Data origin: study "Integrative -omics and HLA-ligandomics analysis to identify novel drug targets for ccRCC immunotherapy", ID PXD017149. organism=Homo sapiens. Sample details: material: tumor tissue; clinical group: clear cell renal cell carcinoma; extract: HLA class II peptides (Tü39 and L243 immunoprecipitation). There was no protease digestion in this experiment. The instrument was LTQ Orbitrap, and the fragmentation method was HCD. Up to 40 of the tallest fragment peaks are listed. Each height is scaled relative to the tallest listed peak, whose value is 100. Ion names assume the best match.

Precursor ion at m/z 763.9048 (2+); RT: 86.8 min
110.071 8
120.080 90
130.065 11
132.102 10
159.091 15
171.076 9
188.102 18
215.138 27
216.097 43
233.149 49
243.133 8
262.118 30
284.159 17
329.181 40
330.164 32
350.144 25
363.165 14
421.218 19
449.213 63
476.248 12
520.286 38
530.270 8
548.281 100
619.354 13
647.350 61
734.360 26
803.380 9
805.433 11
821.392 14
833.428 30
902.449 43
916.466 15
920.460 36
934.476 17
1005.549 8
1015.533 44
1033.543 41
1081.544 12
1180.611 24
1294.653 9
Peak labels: y1 +L at 132.102 | y2 +T at 233.149 | b4 at 449.213 | b5 +V at 548.281 | b6 +V at 647.350 | b7 +W at 833.428 | b8 +S at 920.460 | b9 +L at 1033.543 | b10 +F at 1180.611 | b11 +N at 1294.653 | y2-H2O at 215.138 | y3-H2O at 329.181 | y3-NH3 at 330.164 | y4-H2O at 476.248 | b5-H2O at 530.270 | b8-H2O at 902.449 | b9-H2O at 1015.533 | a3 at 284.159 | a4 at 421.218 | a5 at 520.286 | a6 at 619.354 | a7 at 805.433 | a9 at 1005.549 | int. NT-CO at 188.102 | int. NT at 216.097 | int. FN at 262.118 | int. PDH at 350.144 | int. FNT at 363.165 | int. PDHVVW at 734.360 | immonium H at 110.071 | immonium F at 120.080 | immonium W at 159.091
Best match: VPDHVVWSLFNTL - very strong, 99%
Mods: none; Precursor error: +1.4 ppm; Explained intensity: 91%; Bond coverage: 9 of 12; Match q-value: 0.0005; Precursor neutral mass: 1525.795 Da